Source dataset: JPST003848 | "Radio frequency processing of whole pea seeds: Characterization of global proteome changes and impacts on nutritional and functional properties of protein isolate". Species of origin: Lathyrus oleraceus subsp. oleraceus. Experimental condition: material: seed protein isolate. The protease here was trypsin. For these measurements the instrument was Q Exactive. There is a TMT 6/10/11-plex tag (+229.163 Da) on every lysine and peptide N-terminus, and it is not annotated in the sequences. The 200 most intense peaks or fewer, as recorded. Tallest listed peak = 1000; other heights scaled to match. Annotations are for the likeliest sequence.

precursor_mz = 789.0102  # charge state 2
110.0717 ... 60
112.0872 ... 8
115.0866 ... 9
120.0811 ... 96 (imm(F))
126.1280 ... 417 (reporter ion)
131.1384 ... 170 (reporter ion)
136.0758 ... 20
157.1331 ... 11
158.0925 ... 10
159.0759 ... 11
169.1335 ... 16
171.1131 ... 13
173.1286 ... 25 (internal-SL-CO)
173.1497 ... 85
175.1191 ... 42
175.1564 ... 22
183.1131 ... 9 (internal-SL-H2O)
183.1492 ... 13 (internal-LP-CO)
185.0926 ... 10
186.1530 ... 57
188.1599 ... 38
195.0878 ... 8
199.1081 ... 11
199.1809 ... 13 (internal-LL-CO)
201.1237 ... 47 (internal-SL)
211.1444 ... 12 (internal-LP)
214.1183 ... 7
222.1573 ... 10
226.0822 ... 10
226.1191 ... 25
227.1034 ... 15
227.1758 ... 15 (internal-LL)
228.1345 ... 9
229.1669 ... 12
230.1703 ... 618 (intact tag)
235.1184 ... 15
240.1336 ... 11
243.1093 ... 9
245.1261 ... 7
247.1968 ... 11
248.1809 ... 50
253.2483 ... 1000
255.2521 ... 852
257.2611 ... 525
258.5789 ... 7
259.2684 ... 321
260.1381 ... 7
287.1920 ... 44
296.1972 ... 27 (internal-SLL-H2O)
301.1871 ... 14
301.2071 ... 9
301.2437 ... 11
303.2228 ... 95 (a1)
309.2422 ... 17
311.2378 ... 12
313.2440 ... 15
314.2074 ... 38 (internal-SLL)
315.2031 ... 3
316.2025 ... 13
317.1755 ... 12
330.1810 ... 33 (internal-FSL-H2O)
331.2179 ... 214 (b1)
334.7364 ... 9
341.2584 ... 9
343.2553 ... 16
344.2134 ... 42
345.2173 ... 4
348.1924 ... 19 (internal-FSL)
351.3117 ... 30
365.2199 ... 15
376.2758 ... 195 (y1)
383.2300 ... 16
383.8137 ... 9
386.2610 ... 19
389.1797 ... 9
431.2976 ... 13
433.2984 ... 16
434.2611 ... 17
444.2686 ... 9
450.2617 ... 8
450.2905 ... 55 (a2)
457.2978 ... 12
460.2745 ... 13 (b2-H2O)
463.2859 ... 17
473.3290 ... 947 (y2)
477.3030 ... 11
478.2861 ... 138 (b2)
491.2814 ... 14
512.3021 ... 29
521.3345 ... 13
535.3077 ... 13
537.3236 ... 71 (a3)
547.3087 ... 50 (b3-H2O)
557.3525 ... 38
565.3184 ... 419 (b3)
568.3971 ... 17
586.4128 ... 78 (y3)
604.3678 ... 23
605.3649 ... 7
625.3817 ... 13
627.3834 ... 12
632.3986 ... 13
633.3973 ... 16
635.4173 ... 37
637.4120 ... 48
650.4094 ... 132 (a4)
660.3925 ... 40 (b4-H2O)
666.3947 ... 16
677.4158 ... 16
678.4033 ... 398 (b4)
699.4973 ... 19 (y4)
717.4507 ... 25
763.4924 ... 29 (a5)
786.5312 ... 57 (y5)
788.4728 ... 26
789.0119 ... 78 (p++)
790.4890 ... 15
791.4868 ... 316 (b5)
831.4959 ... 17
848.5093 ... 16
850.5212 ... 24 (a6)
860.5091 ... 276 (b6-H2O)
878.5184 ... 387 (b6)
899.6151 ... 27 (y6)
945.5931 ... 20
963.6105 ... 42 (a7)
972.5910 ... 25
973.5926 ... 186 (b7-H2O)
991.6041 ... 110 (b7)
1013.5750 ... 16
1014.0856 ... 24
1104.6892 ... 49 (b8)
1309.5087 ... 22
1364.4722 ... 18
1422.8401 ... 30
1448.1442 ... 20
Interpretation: TFSLLSLLPK
Confidence in the match: confident, 99%
Runners-up: none found
Molecular formula: C70[13C]8H131N13[15N]2O18
Stretches of unproven order: none